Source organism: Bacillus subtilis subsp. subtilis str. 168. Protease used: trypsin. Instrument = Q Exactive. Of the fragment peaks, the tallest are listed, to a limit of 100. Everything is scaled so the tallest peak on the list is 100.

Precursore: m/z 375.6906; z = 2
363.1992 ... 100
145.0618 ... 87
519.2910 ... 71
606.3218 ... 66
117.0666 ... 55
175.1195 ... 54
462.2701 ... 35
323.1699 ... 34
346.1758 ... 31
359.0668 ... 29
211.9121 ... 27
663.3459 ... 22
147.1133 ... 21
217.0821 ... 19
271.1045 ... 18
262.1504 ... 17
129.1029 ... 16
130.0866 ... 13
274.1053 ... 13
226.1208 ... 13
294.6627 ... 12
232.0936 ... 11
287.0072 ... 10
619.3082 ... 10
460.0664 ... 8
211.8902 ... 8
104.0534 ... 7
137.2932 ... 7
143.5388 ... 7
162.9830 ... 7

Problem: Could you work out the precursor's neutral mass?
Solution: Take the m/z, subtract 1.00728, multiply what remains by 2, and you get 749.367 Da.

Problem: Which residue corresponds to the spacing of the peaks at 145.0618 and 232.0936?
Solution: Here the gap is 87.0318, a match for serine (S) with its residue mass of 87.0320.

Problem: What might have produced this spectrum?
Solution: SGSGVTSR [confident]

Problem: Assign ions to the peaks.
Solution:
- 117.0666: a2
- 145.0618: b2
- 175.1195: y1
- 232.0936: b3
- 262.1504: y2
- 271.1045: b4-18
- 294.6627: y6-18(2+)
- 323.1699: y7-18(2+)
- 346.1758: y3-17
- 363.1992: y3
- 462.2701: y4
- 519.2910: y5
- 606.3218: y6
- 663.3459: y7

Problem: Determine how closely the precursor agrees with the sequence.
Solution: We calculate m/z 375.6907, so the error is -0.2 ppm.